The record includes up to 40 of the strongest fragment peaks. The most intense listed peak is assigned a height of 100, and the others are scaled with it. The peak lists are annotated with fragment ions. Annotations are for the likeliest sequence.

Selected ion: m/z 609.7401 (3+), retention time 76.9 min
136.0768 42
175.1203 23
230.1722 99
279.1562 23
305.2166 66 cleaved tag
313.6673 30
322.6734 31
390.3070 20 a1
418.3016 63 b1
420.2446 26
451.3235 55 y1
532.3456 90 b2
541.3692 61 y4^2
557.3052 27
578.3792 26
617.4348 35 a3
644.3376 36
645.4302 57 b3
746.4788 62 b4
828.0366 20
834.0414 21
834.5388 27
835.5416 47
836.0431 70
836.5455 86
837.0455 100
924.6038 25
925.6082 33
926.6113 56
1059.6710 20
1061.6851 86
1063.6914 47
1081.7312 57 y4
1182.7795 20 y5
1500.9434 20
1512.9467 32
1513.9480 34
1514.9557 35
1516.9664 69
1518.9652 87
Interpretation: (+304.21)-LNITPTK(+304.21)K(+304.21)
Confidence: 99%
Elemental formula: C65[13C]21H150N14[15N]6O21
Mass error: +9.5 ppm
Explained intensity: 31%
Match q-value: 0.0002
Source protein: Transcription elongation factor SPT6 (Supt6h, Q62383)
Residues: 616-623
Protein's organism: Mus musculus
Observed mass: 1826.198 Da
Order taken from the database: P5-K7

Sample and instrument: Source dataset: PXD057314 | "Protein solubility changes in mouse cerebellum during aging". Sample origin: Mus musculus. Recorded for this sample: run type: fraction series; material: cerebellum; fraction: 42. enzyme=trypsin. The instrument in this experiment was Orbitrap Exploris 480; ions were fragmented by HCD.